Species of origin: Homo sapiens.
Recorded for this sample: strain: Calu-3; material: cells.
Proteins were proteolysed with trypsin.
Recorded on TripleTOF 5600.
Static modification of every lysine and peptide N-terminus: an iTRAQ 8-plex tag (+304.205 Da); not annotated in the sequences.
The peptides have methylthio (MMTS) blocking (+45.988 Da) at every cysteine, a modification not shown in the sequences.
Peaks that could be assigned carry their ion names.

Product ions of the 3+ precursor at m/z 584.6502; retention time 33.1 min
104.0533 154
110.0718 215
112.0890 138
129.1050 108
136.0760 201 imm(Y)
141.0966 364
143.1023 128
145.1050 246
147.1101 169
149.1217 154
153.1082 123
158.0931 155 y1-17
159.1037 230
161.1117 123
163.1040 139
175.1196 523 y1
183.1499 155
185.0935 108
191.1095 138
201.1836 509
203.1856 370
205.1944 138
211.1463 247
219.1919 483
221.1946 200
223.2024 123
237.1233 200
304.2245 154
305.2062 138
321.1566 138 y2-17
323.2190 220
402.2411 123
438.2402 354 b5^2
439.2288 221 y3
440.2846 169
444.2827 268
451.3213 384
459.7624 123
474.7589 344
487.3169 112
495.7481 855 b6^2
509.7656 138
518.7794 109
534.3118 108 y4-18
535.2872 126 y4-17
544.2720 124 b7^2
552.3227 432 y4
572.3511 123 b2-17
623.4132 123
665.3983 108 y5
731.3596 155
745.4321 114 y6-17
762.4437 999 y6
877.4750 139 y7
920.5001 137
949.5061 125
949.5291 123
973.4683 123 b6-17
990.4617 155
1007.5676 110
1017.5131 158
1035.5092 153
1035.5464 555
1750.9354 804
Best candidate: RQNGDDPLLTYR (high, 99%)
Mods: only the fixed ones | Formula: C68[13C]7H122N23[15N]O24 | Calculated mass: 1750.9269 Da | Mass error: +1.1 ppm | Bond coverage: 6 of 11 | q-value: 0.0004 | Species: Homo sapiens